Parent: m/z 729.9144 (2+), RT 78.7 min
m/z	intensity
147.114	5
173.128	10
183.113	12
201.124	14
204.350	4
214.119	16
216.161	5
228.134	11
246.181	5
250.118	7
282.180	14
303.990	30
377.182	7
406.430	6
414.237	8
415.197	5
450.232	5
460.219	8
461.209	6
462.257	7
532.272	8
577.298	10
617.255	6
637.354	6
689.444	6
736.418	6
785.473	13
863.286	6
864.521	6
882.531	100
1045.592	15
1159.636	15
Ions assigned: 147.114 (y1 +K); 246.181 (y2 +V); 462.257 (y4 +TD); 785.473 (y7 +PII); 882.531 (y8 +P); 1045.592 (y9 +Y); 1159.636 (y10 +N); 201.124 (b2 +VT); 414.237 (b4 +VN); 577.298 (b5 +Y); 864.521 (y8-H2O); 183.113 (b2-H2O); 282.180 (b3-H2O); 173.128 (a2); 214.119 (internal VN); 377.182 (internal VNY); 637.354 (internal PPIITD)
Potential peptides:
1. VTVNYPPIITDVK (high, 99%)
PTMs: none
Formula: C68H111N15O20
Calculated monoisotopic mass: 1457.8130 Da
Mass error: +0.9 ppm
Explained intensity: 69%
Protein: IgLON family member 5 precursor (iglon5, A4JYK9)
Location: 205-217
Measured neutral mass: 1457.814 Da
Order taken from the database: V1-T2, P7-I9, T10-D11

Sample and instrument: Taxonomy: Danio rerio. Study of the role of Bbs1/BBSome in zebrafish photoreceptor outer segment protein composition. Outer segments were mechanically isolated and sucrose-gradient enriched from adult (5 month) zygotic bbs1 mutants and wild-type sibling controls (4 pooled samples each) and analysed by label-free quantitative proteomics. Conditions of this sample: material: photoreceptor outer segments (retina); genotype: bbs1 knockout; time: adult, 5 months; extract: sucrose gradient enriched outer segments. The peptides result from digestion with trypsin. The measurements used Q Exactive HF as the mass spectrometer and HCD for fragmentation.